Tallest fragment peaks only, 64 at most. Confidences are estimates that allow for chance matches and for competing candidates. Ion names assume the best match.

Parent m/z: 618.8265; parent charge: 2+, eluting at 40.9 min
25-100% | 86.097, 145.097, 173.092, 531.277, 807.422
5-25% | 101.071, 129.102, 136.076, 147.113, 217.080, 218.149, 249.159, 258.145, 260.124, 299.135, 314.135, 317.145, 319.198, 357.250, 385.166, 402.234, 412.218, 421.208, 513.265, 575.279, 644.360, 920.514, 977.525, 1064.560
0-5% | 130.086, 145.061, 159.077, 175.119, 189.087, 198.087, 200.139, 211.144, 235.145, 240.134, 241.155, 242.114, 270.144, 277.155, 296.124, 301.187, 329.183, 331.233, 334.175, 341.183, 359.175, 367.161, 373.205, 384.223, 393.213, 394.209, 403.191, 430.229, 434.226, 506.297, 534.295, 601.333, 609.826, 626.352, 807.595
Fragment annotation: 147.113 [y1] | 218.149 [y2] | 319.198 [y3] | 434.226 [y4] | 531.277 [y5] | 644.360 [y6] | 807.422 [y7] | 920.514 [y8] | 977.525 [y9] | 1064.560 [y10] | 173.092 [b2] | 260.124 [b3] | 317.145 [b4] | 430.229 [b5] | 129.102 [y1-H2O] | 130.086 [y1-NH3] | 200.139 [y2-H2O] | 301.187 [y3-H2O] | 513.265 [y5-H2O] | 626.352 [y6-H2O] | 242.114 [b3-H2O] | 299.135 [b4-H2O] | 412.218 [b5-H2O] | 575.279 [b6-H2O] | 145.097 [a2] | 402.234 [a5] | 609.826 [parent-H2O 2+] | 145.061 [internal SG] | 159.077 [internal AS] | 189.087 [internal DT-CO] | 211.144 [internal IP] | 217.080 [internal DT] | 240.134 [internal SGL-H2O] | 249.159 [internal LY-CO] | 258.145 [internal SGL] | 277.155 [internal LY] | 296.124 [internal PDT-H2O] | 314.135 [internal PDT] | 329.183 [internal ASGL] | 334.175 [internal GLY] | 421.208 [internal SGLY] | 86.097 [immonium L/I] | 136.076 [immonium Y]
Shortlist:
- TASGLYIPDTAK | moderate
- TASGIYIPDTAK | very low

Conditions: This one is from Maribacter sp. MAR_2009_72. Sample conditions: strain: MAR_2009_72 (DSM 29384); material: cells; medium: HaHa_100V with 0.3 g/L casamino acids; treatment: galactose; dose: 2 g/L; time: harvest at OD600 0.25. Digest: trypsin. Note that the data were acquired on Q Exactive HF with HCD fragmentation.